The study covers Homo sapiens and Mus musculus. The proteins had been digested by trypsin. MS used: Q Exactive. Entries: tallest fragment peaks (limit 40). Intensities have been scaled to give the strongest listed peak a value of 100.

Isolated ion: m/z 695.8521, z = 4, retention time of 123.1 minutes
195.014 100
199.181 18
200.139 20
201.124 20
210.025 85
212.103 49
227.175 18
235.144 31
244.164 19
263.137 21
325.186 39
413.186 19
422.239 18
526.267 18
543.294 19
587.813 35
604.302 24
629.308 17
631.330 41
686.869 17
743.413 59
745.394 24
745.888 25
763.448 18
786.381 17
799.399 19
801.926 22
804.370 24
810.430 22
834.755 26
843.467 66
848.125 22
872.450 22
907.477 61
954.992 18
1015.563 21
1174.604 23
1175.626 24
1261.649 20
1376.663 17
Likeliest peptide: QVMALC[Carbamidomethyl]TYPNLLDSPSFPEDAKKR - 0.90
Elemental formula: C122H194N32O38S2
Theoretical neutral mass: 2779.3673 Da
Precursor mass error: +4.3 ppm
Bonds covered: 9 of 23
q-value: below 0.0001
Protein match: Alanine aminotransferase 2 (GPT2, Q8TD30)
Organism: Homo sapiens
Peak assignments: 200.139 (a2), 325.186 (int PNL), 413.186 (b4-NH3), 422.239 (y7++), 526.267 (b5-NH3), 543.294 (b5), 587.813 (y10++), 631.330 (y11++), 745.394 (y13++), 801.926 (y14++), 804.370 (b7), 843.467 (y7), 907.477 (y16++), 1174.604 (y10), 1261.649 (y11), 1376.663 (y12)